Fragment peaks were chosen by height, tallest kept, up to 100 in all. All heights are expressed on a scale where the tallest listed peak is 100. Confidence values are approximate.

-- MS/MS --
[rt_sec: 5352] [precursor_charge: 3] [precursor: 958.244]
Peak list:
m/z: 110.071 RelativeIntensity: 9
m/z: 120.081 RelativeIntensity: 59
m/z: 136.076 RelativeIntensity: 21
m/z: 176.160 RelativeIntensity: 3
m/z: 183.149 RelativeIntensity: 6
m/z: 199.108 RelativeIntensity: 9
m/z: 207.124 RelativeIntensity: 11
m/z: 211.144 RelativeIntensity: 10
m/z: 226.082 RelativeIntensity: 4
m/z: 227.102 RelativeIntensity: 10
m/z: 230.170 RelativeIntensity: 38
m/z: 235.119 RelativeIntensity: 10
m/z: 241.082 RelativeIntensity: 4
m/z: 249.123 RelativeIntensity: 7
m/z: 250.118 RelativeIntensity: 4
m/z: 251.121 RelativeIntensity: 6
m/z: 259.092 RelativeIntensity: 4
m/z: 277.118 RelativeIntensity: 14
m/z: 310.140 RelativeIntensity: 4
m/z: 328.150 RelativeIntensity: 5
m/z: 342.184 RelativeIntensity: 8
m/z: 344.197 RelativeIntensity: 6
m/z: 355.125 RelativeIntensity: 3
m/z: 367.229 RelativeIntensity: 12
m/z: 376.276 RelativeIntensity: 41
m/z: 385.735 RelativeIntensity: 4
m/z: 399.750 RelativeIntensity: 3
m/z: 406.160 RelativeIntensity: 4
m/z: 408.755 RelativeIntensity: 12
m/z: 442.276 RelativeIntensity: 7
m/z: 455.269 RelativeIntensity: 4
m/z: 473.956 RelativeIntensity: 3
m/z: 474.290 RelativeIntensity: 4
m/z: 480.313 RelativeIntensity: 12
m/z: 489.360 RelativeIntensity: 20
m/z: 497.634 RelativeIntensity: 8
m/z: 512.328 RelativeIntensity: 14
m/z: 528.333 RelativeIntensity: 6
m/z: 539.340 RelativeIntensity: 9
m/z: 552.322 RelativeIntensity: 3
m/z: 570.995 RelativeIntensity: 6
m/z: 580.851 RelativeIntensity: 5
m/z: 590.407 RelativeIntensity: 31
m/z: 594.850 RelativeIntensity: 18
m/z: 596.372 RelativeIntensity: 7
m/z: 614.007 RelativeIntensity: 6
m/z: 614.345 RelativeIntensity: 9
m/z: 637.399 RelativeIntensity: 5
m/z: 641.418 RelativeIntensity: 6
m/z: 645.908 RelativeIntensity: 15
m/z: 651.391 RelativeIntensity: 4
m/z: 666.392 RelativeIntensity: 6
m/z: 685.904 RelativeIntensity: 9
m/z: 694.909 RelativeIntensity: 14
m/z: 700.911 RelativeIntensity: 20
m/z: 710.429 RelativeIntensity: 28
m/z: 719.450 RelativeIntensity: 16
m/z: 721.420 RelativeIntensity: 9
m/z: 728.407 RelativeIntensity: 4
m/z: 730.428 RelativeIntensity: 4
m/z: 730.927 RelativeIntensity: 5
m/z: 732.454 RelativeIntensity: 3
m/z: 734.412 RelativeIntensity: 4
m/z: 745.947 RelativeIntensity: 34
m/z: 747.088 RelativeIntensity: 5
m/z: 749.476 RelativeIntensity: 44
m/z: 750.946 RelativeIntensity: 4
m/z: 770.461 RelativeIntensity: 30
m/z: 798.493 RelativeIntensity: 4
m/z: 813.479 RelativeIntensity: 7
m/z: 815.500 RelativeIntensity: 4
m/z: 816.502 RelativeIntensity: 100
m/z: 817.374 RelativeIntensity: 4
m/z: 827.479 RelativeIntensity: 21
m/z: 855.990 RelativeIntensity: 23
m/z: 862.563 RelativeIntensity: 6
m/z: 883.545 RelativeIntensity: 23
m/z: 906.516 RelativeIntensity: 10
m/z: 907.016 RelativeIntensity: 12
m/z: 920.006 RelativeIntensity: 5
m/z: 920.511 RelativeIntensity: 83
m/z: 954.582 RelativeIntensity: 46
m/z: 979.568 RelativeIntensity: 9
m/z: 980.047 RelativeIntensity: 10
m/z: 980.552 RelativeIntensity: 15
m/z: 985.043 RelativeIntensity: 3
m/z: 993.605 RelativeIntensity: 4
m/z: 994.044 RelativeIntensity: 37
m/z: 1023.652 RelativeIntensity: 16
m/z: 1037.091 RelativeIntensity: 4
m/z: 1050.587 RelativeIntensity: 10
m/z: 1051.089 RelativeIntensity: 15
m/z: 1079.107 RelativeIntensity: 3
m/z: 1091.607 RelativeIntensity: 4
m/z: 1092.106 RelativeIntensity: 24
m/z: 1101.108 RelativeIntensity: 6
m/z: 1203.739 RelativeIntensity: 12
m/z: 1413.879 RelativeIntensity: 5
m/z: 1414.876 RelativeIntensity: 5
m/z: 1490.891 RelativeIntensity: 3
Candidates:
1. [+229.1629]-ANLLEIAPHLSAPLPIMLPLYK[+229.1629] | confident
Mods: a TMT 6/10/11-plex tag on the N-terminus and a TMT 6/10/11-plex tag on K22
Chemical formula: C131[13C]8H228N28[15N]2O32S
Theoretical neutral mass: 2871.7066 Da
Intensity explained: 30%
Cleavages seen: 15 of 21
Organism: Mus musculus
Residues the ladder does not order: A1-L3, P8-H9, P13-L14, P15-I16, P19-L20
Marked peaks:
- 110.071: imm. H
- 136.076: imm. Y
- 230.170: whole tag
- 342.184: internal-PIM
- 376.276: y1+
- 455.269: internal-LPIM
- 528.333: b3+
- 539.340: y2+
- 552.322: internal-PLPIM
- 594.850: b9++
- 641.418: b4+
- 651.391: b10++
- 685.904: b11-H2O++
- 694.909: b11++
- 721.420: b12-H2O++
- 730.428: b12++
- 730.927: b12++ isotope
- 732.454: y4-NH3+
- 749.476: y4+
- 770.461: b5+
- 862.563: y5+
- 883.545: b6+
- 954.582: b7+
- 993.605: y6+
- 1203.739: y8+
- 1413.879: y10+
- 1414.876: y10+ isotope
Probably co-isolated: [+229.1629]-HLWK[+229.1629]PAVEAYGEFLTMFEENYPETLK[+229.1629], charge 4, m/z 958.26; its peaks: b2+ 480.313, y2+ 489.360, y3+ 590.407, b3+ 666.392, y4+ 719.450, y5+ 816.502, y6+ 979.568, b4+ 1023.652, b9+ 1490.891

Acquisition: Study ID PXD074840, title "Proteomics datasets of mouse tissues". The sample under study is from Mus musculus. Conditions of this sample: strain: C57BL/6N; sex: male and female mixed in TMT set. The digest was prepared with trypsin. The mass spectrometer used was Orbitrap Exploris 240, with HCD as the fragmentation method.